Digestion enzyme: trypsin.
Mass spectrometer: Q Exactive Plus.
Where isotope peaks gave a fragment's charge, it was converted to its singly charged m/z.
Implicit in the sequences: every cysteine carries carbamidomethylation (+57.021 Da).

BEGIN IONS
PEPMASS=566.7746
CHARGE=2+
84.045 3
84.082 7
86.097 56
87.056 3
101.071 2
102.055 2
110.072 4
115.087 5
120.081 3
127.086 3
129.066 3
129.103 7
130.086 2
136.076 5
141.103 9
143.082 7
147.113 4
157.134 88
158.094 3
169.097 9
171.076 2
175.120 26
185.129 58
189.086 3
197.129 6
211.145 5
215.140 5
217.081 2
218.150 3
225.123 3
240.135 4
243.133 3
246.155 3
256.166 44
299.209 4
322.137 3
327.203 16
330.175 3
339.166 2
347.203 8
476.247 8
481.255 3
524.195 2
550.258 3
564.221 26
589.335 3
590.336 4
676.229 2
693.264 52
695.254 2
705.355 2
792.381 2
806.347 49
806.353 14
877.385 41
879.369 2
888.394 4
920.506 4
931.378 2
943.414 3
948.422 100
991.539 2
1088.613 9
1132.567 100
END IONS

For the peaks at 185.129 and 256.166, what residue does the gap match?
It works out to 71.037, which fits alanine (A) (residue mass 71.037).

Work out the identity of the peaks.
175.120 → y1 +R
564.221 → y4 +CND
693.264 → y5 +E
806.347 → y6 +L
877.385 → y7 +A
948.422 → y8 +A
185.129 → b2 +AI
256.166 → b3 +A
327.203 → b4 +A
158.094 → y1-NH3
157.134 → a2
299.209 → a4
115.087 → internal-AA-CO
143.082 → internal-AA
215.140 → internal-LE-CO
225.123 → internal-LE-H2O
243.133 → internal-LE
84.045 → E-H2O immonium
86.097 → L/I immonium
87.056 → N immonium
102.055 → E immonium

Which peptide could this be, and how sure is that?
AIAALECNDR [0.99]

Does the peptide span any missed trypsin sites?
No missed cleavages.